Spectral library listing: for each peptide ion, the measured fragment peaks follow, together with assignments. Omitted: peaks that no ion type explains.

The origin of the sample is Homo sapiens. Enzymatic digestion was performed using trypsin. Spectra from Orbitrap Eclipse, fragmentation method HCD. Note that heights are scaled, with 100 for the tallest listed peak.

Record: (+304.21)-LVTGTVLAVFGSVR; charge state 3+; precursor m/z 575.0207
120.081/11 (imm F)
157.133/6 (LA-CO internal)
158.092/9 (y1-NH3)
159.113/5 (SV-CO internal)
175.119/30 (y1)
185.128/10 (LA internal)
187.108/4 (SV internal)
205.097/4 (FG internal)
257.161/10 (y2-NH3)
274.118/6 (FGS-H2O internal)
274.187/6 (y2)
284.197/5 (VLA internal)
292.129/9 (FGS internal)
305.214/6 (whole tag)
344.193/5 (y3-NH3)
361.219/7 (y3)
390.304/12 (a1)
401.214/10 (y4-NH3)
418.241/44 (y4)
418.299/54 (b1)
517.367/73 (b2)
548.282/15 (y5-NH3)
565.309/77 (y5)
600.405/5 (b3-H2O)
618.415/29 (b3)
657.426/4 (b4-H2O)
664.377/68 (y6)
675.436/41 (b4)
735.414/99 (y7)
748.489/17 (a5)
758.473/100 (b5-H2O)
776.484/90 (b5)
847.557/7 (a6)
848.498/63 (y8)
857.542/20 (b6-H2O)
875.552/46 (b6)
947.566/7 (y9)
988.635/5 (b7)
Estimated confidence: high, 99%

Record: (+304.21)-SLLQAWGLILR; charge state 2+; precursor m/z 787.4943
158.092/21 (y1-NH3)
159.091/44 (imm W)
175.119/100 (y1)
271.176/22 (y2-NH3)
288.203/13 (y2)
305.214/26 (whole tag)
355.234/12 (LLQ internal)
357.192/18 (WGL internal)
392.247/56 (b1)
401.288/13 (y3)
505.331/36 (b2)
571.393/28 (y5)
618.415/54 (b3)
746.474/68 (b4)
757.473/31 (y6)
817.511/76 (b5)
828.509/28 (y7)
956.568/38 (y8)
1003.588/16 (b6)
1060.612/43 (b7)
1069.651/45 (y9)
1173.695/16 (b8)
1182.736/32 (y10)
1269.765/23 (b9-NH3)
Estimated confidence: high, 99%

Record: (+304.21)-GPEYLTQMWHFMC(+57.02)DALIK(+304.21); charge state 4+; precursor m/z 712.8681
110.071/23 (imm H)
120.080/15 (imm F)
136.075/25 (imm Y)
159.091/8 (imm W)
230.113/7 (TQ internal)
257.139/5 (HF-CO internal)
276.064/7 (C(+57.02)D internal)
285.134/6 (HF internal)
296.150/3 (WH-CO internal)
305.214/9 (whole tag)
324.145/8 (WH internal)
362.235/12 (b1)
451.319/100 (y1)
455.187/4 (MWH internal)
471.214/5 (WHF internal)
560.336/6 (a3)
564.403/63 (y2)
588.330/39 (b3)
677.487/7 (y3)
723.399/10 (a4)
751.393/54 (b4)
774.384/13 (b10++)
774.885/13 (b10++ isotope)
864.477/17 (b5)
947.515/6 (b6-H2O)
965.524/11 (b6)
1050.966/13 (b14++)
1051.468/21 (b14++ isotope)
1075.572/6 (b7-H2O)
1093.582/12 (b7)
1224.622/15 (b8)
1410.699/10 (b9)
Estimated confidence: high, 99%